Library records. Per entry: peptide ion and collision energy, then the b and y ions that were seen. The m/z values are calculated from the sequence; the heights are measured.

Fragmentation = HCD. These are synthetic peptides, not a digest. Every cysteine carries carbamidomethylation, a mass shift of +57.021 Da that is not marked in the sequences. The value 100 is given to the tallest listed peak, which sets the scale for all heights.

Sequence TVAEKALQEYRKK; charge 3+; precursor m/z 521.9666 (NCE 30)
147.113 (1) "y1"; 201.123 (20) "b2"; 272.160 (2) "b3";
297.690 (1) "y4++"; 518.301 (3) "y8++"; 582.348 (8) "y9++";
594.372 (2) "y4"; 646.870 (7) "y10++"; 682.388 (100) "y11++";
709.394 (2) "b12++"; 723.415 (3) "y5"; 731.922 (5) "y12++";
851.473 (3) "y6"; 964.557 (2) "y7"; 1035.595 (2) "y8"

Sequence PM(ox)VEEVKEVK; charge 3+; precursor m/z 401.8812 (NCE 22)
147.113 (15) "y1"; 245.095 (16) "b2"; 246.181 (45) "y2";
252.163 (5) "y4++"; 301.697 (100) "y5++"; 344.164 (9) "b3";
366.219 (5) "y6++"; 375.224 (10) "y3"; 415.210 (2) "b7++";
473.206 (15) "b4"; 479.731 (60) "b8++"; 480.274 (17) "y8++";
503.319 (16) "y4"; 529.265 (12) "b9++"; 553.792 (35) "y9++";
602.249 (48) "b5"; 701.317 (18) "b6"; 731.430 (4) "y6";
829.412 (4) "b7"; 860.472 (3) "y7"

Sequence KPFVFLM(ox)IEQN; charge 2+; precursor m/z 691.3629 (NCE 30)
133.061 (59) "y1"; 226.155 (14) "b2"; 261.119 (65) "y2";
366.726 (13) "b6++"; 373.223 (10) "b3"; 390.162 (14) "y3";
440.243 (64) "b7++"; 472.292 (45) "b4"; 496.786 (10) "b8++";
561.307 (12) "b9++"; 619.360 (26) "b5"; 732.444 (54) "b6";
879.480 (100) "b7"; 992.564 (62) "b8"; 1121.606 (72) "b9";
1249.665 (21) "b10"

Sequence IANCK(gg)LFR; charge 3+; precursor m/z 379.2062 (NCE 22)
175.119 (23) "y1"; 185.128 (24) "b2"; 322.187 (43) "y2";
339.208 (5) "y4++"; 419.224 (21) "y5++"; 435.271 (50) "y3";
459.202 (4) "b4"; 476.245 (46) "y6++"; 511.764 (100) "y7++";
677.409 (14) "y4"; 701.340 (7) "b5"; 837.440 (12) "y5"

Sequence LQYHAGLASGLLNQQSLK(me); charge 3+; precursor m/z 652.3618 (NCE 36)
161.128 (18) "y1"; 242.150 (11) "b2"; 274.213 (14) "y2";
361.245 (27) "y3"; 405.213 (2) "b3"; 422.748 (2) "y7++";
489.303 (20) "y4"; 499.756 (2) "b10++"; 542.272 (15) "b4";
613.309 (20) "b5"; 617.362 (42) "y5"; 670.331 (19) "b6";
731.405 (100) "y6"; 783.415 (25) "b7"; 844.489 (50) "y7";
854.452 (20) "b8"; 941.484 (3) "b9"; 998.505 (35) "b10";
1014.594 (3) "y9"; 1101.626 (6) "y10"; 1111.589 (25) "b11"

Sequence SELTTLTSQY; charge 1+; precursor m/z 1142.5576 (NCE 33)
217.082 (68) "b2"; 310.140 (30) "y2"; 330.166 (100) "b3";
397.172 (21) "y3"; 431.214 (67) "b4"; 498.219 (14) "y4";
532.261 (35) "b5"; 611.304 (11) "y5"; 645.345 (33) "b6";
712.351 (6) "y6"; 746.393 (21) "b7"

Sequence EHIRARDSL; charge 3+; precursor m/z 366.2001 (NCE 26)
110.071 (6) "imm. H"; 132.102 (9) "y1"; 219.134 (6) "y2";
267.109 (7) "b2"; 359.204 (80) "y6++"; 415.746 (100) "y7++";
439.733 (9) "b7++"; 483.249 (20) "b8++"; 484.275 (30) "y8++";
561.299 (5) "y5"

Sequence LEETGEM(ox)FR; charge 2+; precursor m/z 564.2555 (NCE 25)
175.119 (4) "y1"; 243.134 (100) "b2"; 322.187 (6) "y2";
328.147 (3) "y5++"; 372.177 (18) "b3"; 378.671 (6) "y6++";
443.192 (6) "y7++"; 469.223 (8) "y3"; 473.224 (6) "b4";
507.713 (4) "y8++"; 598.265 (5) "y4"; 655.287 (28) "y5";
756.334 (31) "y6"; 885.377 (62) "y7"; 1014.420 (10) "y8"

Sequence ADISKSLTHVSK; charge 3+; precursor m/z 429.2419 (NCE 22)
187.071 (21) "b2"; 450.269 (14) "y8++"; 470.272 (7) "y4";
493.785 (71) "y9++"; 550.327 (100) "y10++"; 571.320 (7) "y5";
607.841 (57) "y11++"; 771.436 (14) "y7"

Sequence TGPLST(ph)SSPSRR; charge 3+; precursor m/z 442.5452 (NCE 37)
159.076 (39) "b2"; 175.119 (100) "y1"; 256.129 (11) "b3";
258.156 (24) "y4++"; 301.672 (11) "y5++"; 345.188 (73) "y6++";
456.245 (14) "b5"; 515.305 (22) "y4"; 602.337 (16) "y5";
689.369 (28) "y6"

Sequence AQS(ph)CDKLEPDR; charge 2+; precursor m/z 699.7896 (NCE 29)
175.119 (47) "y1"; 200.103 (25) "b2"; 387.199 (100) "y3";
516.241 (38) "y4"; 516.743 (15) "y8++"; 600.242 (21) "y9++";
757.420 (25) "y6"; 872.447 (8) "y7"; 883.338 (12) "b7";
1012.381 (27) "b8"; 1032.478 (44) "y8"; 1199.476 (8) "y9";
1224.460 (10) "b10"